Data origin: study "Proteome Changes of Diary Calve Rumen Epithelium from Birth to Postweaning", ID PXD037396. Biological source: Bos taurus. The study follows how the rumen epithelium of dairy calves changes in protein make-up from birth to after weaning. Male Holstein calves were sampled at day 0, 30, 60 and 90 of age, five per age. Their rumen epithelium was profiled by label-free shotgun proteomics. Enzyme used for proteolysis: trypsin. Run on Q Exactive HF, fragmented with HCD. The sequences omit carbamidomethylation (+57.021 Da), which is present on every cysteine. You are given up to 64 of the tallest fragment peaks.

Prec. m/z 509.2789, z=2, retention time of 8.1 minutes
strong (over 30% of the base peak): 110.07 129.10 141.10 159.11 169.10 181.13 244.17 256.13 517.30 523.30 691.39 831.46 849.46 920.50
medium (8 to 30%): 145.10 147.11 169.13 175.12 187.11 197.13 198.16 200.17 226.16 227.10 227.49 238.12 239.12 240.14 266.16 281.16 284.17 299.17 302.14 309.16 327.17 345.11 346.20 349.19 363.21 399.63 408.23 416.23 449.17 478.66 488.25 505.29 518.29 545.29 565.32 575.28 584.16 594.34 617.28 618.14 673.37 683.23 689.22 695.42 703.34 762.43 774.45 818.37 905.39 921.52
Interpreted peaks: {"Imm-H": 110.07, "y1-H2O": 129.10, "a2": 141.10, "y1": 147.11, "b2": 169.10, "b3-H2O": 238.12, "APA internal": 240.14, "b3": 256.13, "y2-H2O": 266.16, "y2": 284.17, "a4": 299.17, "b4-H2O": 309.16, "b4": 327.17, "y7 2+": 346.20, "PAPAA internal": 408.23, "y9-H2O 2+": 416.23, "y5": 523.30, "PAPAAH internal": 545.29, "y6": 594.34, "y7": 691.39, "y8": 762.43, "y9-H2O": 831.46, "y9": 849.46, "y10": 920.50}
ID: PASAPAPAAHK
Certainty: 99%
PTMs: none
Chemical formula: C45H72N14O13
Theoretical neutral mass: 1016.5403 Da
Intensity explained: 52%
Species: Bos taurus
Cleavage: one end was not made by the enzyme
Residues the ladder does not order: P7-A9